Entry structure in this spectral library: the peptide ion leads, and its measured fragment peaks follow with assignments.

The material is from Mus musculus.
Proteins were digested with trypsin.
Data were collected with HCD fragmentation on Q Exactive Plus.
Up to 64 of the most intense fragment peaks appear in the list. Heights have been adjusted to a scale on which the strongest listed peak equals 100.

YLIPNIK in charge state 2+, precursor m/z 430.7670
<pre>
60.0450|5
69.0705|3
70.0657|18 (imm. P)
72.0813|20
74.0605|3
84.0448|7
84.0811|14 (imm. K-NH3)
86.0968|100 (imm. L/I)
87.0558|4 (imm. N)
88.0396|2
98.9847|3
101.0711|3
102.0550|3
110.0714|14
119.0495|3
120.0808|15
129.1020|16 (y1-H2O)
130.0652|3
130.0860|8 (y1-NH3)
132.0808|2
136.0754|93 (imm. Y)
141.1019|4
147.0437|4
147.1123|12 (y1)
158.0917|2
159.0913|7
167.0810|9
170.0598|5
173.1282|6
175.1185|13
183.1485|3
184.1077|4 (int. PN-CO)
185.1644|6
187.1433|5
199.1802|6 (int. LI-CO)
201.1225|4
209.1020|2
212.1026|15 (int. PN)
213.1593|3
214.1005|6
215.1384|3
227.1746|3 (int. LI)
249.1591|50 (a2)
255.1447|2
260.1961|8 (y2)
272.1728|5
277.1541|17 (b2)
288.2019|7
325.1862|13 (int. IPN)
374.2394|5 (y3)
401.2865|11
410.2763|4
421.7495|12
438.2710|5 (int. LIPN)
454.2698|3 (y4-NH3)
471.2914|49 (y4)
514.3706|4
516.2921|11
563.2450|2
566.3669|3
584.3755|21 (y5)
601.4011|15
647.3503|2
697.4634|4 (y6)
</pre>
Assignment confidence: 0.99

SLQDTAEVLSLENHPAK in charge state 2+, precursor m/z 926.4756
<pre>
129.1019|29 (y1-H2O)
136.0753|15
147.1122|20 (y1)
173.1283|54 (a2)
175.1185|15
201.1222|36 (b2)
204.0861|8
218.1495|7 (y2)
227.0661|7
235.1193|7 (int. HP)
242.1498|13 (int. LQ)
244.0919|41 (int. QD)
251.1021|7
252.1080|25 (int. NH)
263.1383|26
272.1707|8
315.2019|51 (y3)
327.1292|16 (int. QDT-H2O)
329.1820|16 (b3)
345.1387|12 (int. QDT)
371.1521|6
381.1438|8
399.1494|13
417.1617|13 (int. DTAE)
444.2097|17 (b4)
452.2632|6 (y4)
462.2670|15
527.2469|7 (b5-H2O)
545.2530|16 (b5)
566.3027|24 (y5)
580.2632|7
581.2653|25
598.2822|7 (b6-H2O)
616.2920|6 (b6)
666.3562|7
678.3352|7
692.2845|13
694.3511|20
695.3488|28 (y6)
727.3231|7 (b7-H2O)
745.3372|15 (b7)
808.4263|22 (y7)
823.4763|17
826.4018|8
844.4061|8 (b8)
878.4471|13 (y8-NH3)
895.4626|86 (y8)
910.5104|21
911.4962|7
917.9558|7 (precursor-NH3²⁺)
922.4660|7
991.5175|8 (y9-NH3)
993.4987|7
1008.5461|100 (y9)
1047.5621|28
1107.6162|66 (y10)
1213.6188|7
1218.6455|7 (y11-H2O)
1236.6573|58 (y11)
1307.6938|41 (y12)
1408.7351|23 (y13)
1505.7601|7 (y14-H2O)
1523.7761|33 (y14)
1600.7404|28
</pre>
Assignment confidence: 0.99